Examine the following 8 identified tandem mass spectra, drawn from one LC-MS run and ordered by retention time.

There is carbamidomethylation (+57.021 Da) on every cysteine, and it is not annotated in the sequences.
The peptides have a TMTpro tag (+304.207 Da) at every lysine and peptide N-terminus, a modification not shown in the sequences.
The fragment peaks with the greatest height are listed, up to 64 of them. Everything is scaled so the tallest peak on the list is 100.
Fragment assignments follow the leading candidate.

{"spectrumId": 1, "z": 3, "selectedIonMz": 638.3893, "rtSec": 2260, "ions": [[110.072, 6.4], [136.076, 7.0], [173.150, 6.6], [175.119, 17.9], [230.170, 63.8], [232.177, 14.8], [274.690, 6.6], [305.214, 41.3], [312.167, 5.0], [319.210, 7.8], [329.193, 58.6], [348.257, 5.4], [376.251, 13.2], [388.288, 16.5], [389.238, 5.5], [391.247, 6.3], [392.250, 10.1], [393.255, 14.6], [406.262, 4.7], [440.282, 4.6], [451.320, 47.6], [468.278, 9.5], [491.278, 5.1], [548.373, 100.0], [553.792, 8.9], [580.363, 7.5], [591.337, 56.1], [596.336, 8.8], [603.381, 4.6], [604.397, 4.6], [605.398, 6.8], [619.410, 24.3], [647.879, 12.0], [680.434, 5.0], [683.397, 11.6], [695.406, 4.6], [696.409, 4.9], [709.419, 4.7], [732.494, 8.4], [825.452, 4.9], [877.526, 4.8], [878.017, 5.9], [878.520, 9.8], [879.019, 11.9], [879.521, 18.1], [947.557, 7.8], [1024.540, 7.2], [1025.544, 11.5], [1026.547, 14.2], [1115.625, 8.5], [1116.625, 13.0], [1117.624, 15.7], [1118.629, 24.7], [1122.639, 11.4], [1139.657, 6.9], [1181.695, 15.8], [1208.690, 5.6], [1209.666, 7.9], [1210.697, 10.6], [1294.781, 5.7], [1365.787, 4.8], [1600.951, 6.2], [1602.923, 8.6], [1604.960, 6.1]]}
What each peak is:
- y1 +K, 451.320
- y2 +P, 548.373
- y2++, 274.690
- y3 +A, 619.410
- y4 +I, 732.494
- b1 +A, 376.251
- b5++, 591.337
- b6++ +I, 647.879
- b7 +A, 1365.787
- b7++, 683.397
- a1, 348.257
- cleaved tag, 305.214
Top hit: AKEEDIAPK - firm
Matched intensity: 37% | Backbone bonds with an ion: 5 of 8 | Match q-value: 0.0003 | Neutral mass: 1912.146 Da | Residues the ladder does not order: K2-D5

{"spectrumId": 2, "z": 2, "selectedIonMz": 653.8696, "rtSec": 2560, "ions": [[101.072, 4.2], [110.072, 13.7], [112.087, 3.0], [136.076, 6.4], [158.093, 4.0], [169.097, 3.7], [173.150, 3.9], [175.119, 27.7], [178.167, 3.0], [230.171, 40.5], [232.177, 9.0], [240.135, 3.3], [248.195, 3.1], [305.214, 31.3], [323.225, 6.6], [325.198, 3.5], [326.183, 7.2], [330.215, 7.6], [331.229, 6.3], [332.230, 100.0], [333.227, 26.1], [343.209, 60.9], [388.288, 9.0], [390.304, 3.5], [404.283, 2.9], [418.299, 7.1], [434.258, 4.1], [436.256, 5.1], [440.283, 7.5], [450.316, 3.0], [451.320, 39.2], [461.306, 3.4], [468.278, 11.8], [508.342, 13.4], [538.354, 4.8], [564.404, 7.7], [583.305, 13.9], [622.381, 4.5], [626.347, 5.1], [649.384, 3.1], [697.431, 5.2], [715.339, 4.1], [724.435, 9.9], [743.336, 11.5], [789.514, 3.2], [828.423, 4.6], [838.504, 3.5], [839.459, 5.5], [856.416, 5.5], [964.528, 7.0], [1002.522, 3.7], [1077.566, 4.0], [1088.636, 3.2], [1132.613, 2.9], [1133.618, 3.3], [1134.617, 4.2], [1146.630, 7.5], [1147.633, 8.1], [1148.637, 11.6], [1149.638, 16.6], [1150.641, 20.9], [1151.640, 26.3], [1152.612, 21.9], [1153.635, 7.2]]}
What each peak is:
- y1 +R, 175.119
- y3 +PA, 343.209
- b1 +L, 418.299
- b4 +GSS, 649.384
- b7 +LSD, 964.528
- b9 +PA, 1132.613
- y1-NH3, 158.093
- y3-H2O, 325.198
- y3-NH3, 326.183
- a1, 390.304
- imm(R-NH3), 112.087
- cleaved tag, 305.214
- b9 M+1, 1133.618
- b9 M+2, 1134.617
Top hit: LGSSLSDPAR - good
Matched intensity: 23% | Backbone bonds with an ion: 4 of 9 | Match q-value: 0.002 | Neutral mass: 1305.725 Da | Residues the ladder does not order: G2-S4, L5-D7, P8-A9

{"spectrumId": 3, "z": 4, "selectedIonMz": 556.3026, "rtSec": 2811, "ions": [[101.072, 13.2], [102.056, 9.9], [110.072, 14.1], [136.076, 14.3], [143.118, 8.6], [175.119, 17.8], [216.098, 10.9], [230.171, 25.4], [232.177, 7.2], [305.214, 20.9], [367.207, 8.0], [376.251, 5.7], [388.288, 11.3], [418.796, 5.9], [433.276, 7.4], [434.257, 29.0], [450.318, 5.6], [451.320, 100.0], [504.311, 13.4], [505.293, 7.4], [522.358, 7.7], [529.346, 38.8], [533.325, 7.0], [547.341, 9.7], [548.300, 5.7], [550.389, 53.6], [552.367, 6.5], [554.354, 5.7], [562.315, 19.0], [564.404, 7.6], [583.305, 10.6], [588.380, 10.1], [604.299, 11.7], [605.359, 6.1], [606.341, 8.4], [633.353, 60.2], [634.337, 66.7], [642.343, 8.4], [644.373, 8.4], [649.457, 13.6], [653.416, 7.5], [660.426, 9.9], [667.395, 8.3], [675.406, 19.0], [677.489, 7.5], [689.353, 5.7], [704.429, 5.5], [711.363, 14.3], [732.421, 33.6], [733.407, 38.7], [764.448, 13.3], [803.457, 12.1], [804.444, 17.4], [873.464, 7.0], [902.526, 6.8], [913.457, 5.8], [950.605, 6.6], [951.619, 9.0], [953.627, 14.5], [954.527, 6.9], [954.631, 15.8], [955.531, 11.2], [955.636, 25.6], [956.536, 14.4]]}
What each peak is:
- y1 +K, 451.320
- y2 +H, 588.380
- y3 +S, 675.406
- y9++, 604.299
- y11++ +GI, 689.353
- b1 +A, 376.251
- b2 +G, 433.276
- b3 +A, 504.311
- b4 +E, 633.353
- b5 +V, 732.421
- b7 +IG, 902.526
- a4, 605.359
- a5, 704.429
- imm(E), 102.056
- imm(H), 110.072
- cleaved tag, 305.214
Top hit: AGAEVIGISGDDSASHK - firm
Matched intensity: 32% | Backbone bonds with an ion: 11 of 16 | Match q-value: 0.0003 | Neutral mass: 2221.181 Da | Residues the ladder does not order: S9-A14

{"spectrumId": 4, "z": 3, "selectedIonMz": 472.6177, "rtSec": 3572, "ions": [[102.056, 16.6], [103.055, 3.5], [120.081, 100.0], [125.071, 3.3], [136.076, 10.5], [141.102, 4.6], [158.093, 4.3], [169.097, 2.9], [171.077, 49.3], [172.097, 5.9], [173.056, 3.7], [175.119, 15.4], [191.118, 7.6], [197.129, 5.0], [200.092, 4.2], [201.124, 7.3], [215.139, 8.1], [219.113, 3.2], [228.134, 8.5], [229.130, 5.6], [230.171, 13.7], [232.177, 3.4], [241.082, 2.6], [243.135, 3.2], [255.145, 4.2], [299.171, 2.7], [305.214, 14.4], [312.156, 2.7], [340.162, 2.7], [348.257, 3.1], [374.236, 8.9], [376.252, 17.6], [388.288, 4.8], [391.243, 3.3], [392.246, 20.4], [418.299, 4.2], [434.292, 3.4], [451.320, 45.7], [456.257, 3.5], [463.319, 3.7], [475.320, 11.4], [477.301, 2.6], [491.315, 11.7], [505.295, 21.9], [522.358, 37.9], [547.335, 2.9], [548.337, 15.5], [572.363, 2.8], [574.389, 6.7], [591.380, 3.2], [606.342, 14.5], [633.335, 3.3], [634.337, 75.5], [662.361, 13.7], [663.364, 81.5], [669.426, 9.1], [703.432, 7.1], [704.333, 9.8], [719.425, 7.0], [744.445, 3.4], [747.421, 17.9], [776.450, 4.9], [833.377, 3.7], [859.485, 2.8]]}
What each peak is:
- y1 +K, 451.320
- y2 +A, 522.358
- y3 +F, 669.426
- b1 +A, 376.252
- b2 +E, 505.295
- b3 +E, 634.337
- b4 +I, 747.421
- y1-NH3, 434.292
- a1, 348.257
- a2, 477.301
- a3, 606.342
- a4, 719.425
- int(FA-CO), 191.118
- int(EI-CO), 215.139
- int(FA), 219.113
- int(EI), 243.135
- imm(E), 102.056
- imm(F), 120.081
- cleaved tag, 305.214
Top hit: AEEIFAK - firm
Matched intensity: 51% | Backbone bonds with an ion: 6 of 6 | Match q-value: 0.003 | Organism: Arabidopsis thaliana | Neutral mass: 1414.831 Da | Residues the ladder does not order: none

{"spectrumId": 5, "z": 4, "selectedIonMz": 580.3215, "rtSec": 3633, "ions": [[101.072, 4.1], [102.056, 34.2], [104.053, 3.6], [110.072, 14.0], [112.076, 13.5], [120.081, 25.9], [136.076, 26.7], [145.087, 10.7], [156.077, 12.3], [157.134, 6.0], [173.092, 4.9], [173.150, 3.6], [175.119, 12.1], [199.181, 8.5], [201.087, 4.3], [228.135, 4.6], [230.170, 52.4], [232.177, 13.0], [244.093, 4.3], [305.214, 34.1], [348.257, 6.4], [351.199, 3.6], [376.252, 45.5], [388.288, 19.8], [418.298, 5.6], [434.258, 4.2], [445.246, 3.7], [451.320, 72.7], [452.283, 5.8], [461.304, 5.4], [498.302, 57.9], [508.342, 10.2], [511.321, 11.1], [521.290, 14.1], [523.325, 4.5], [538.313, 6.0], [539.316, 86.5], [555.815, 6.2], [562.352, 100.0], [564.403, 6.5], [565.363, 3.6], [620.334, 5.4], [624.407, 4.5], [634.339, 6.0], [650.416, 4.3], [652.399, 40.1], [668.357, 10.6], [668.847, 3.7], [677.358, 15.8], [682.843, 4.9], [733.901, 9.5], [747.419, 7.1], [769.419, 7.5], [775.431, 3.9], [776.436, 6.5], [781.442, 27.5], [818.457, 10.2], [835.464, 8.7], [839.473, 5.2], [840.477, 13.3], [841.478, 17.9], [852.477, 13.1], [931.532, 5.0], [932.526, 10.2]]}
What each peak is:
- y1 +R, 175.119
- y5++, 498.302
- y6++ +D, 555.815
- y7++ +E, 620.334
- y8++ +N, 677.358
- y9++ +L, 733.901
- y10++ +A, 769.419
- b1 +A, 376.252
- b2 +Y, 539.316
- b3 +I, 652.399
- b4 +E, 781.442
- b5 +A, 852.477
- y8-H2O++, 668.357
- y8-NH3++, 668.847
- a1, 348.257
- a2, 511.321
- a3, 624.407
- imm(Q), 101.072
- imm(E), 102.056
- imm(Y), 136.076
- cleaved tag, 305.214
Top hit: AYIEALNEDPKQYR - firm
Matched intensity: 46% | Backbone bonds with an ion: 10 of 13 | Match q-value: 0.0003 | Organism: Arabidopsis thaliana | Neutral mass: 2317.257 Da | Residues the ladder does not order: P10-Y13

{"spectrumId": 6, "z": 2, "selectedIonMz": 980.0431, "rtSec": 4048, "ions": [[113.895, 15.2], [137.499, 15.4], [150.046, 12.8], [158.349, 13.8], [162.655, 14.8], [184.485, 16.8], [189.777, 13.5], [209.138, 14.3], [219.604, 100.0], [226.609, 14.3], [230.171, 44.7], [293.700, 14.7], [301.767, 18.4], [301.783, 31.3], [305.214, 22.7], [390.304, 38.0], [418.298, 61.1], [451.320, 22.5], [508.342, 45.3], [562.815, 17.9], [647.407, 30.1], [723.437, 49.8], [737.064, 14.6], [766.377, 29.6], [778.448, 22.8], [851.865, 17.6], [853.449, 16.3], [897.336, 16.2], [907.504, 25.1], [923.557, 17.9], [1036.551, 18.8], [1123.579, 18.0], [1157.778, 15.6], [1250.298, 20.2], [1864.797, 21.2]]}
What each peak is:
- y1 +K, 451.320
- y2 +G, 508.342
- y4 +SQ, 723.437
- y6 +SI, 923.557
- b1 +I, 418.298
- b3 +TQ, 647.407
- b4 +M, 778.448
- b5 +E, 907.504
- b6 +E, 1036.551
- b7 +S, 1123.579
- a1, 390.304
- cleaved tag, 305.214
Top hit: ITQMEESISQGK - firm
Matched intensity: 42% | Backbone bonds with an ion: 9 of 11 | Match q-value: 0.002 | Neutral mass: 1958.072 Da | Residues the ladder does not order: T2-Q3, S9-Q10

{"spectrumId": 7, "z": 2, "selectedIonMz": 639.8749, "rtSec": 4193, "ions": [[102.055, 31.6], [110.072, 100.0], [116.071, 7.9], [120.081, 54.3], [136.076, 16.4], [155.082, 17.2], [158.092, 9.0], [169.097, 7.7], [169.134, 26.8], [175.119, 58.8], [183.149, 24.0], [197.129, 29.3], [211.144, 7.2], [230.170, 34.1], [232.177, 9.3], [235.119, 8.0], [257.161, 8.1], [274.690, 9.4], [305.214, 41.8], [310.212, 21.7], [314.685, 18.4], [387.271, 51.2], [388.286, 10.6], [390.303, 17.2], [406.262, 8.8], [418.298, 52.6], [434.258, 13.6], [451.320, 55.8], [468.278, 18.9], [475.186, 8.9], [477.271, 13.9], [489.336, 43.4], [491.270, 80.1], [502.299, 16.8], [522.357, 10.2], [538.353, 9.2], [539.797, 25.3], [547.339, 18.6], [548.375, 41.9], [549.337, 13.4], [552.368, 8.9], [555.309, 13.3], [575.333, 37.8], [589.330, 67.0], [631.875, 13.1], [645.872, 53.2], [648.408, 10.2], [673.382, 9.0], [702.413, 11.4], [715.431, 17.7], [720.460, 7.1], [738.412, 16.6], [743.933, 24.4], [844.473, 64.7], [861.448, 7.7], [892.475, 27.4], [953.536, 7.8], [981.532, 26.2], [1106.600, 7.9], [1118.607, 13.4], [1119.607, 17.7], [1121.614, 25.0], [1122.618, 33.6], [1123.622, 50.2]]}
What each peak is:
- y1 +R, 175.119
- y3 +IV, 387.271
- y4 +D, 502.299
- y7 +MVE, 861.448
- b1 +I, 418.298
- b2 +M, 549.337
- b3 +V, 648.408
- b5 +ED, 892.475
- y1-NH3, 158.092
- y2-NH3, 257.161
- a1, 390.303
- imm(E), 102.055
- cleaved tag, 305.214
Top hit: IMVEDIVR - firm
Matched intensity: 21% | Backbone bonds with an ion: 6 of 7 | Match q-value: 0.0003 | Neutral mass: 1277.735 Da | Residues the ladder does not order: I6-V7

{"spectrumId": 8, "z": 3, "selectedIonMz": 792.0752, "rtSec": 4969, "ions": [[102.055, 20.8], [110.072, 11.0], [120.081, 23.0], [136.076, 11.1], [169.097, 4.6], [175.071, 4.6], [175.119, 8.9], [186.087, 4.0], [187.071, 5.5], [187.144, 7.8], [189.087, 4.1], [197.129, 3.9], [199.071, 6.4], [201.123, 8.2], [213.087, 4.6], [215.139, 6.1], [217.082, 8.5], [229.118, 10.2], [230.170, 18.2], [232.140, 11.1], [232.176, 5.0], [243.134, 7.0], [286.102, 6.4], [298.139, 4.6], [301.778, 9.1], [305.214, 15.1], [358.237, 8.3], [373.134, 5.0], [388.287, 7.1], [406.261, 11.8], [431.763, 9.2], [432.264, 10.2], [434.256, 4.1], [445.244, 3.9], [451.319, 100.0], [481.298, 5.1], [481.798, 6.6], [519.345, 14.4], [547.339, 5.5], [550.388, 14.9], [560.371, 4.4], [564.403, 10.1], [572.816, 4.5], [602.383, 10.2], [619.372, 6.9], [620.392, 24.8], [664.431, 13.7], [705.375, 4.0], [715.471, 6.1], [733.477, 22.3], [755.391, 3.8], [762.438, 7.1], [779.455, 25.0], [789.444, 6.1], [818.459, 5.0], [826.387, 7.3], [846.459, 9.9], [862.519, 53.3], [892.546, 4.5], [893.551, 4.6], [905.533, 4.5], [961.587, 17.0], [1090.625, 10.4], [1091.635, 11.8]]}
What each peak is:
- y1 +R, 175.119
- y2 +G, 232.140
- y7, 826.387
- b1 +E, 434.256
- b2 +I, 547.339
- b5 +NGA, 789.444
- b6 +G, 846.459
- a1, 406.261
- a2, 519.345
- imm(E), 102.055
- imm(H), 110.072
- imm(F), 120.081
- cleaved tag, 305.214
Top hit: EINGAGINASFAVHQDVDGR - good
Matched intensity: 21% | Backbone bonds with an ion: 7 of 19 | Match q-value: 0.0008 | Organism: Arabidopsis thaliana | Neutral mass: 2373.204 Da | Residues the ladder does not order: N3-A5, I7-V13, H14-D18

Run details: Sample origin: Arabidopsis thaliana. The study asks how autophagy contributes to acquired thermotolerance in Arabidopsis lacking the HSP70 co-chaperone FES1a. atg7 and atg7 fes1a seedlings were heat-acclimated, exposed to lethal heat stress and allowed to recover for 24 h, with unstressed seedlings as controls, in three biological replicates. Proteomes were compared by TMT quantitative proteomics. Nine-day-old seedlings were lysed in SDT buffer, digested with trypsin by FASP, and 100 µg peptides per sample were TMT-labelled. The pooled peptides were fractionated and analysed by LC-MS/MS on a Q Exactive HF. Proteolysis: trypsin. The instrument in this experiment was Q Exactive HF; ions were fragmented by HCD.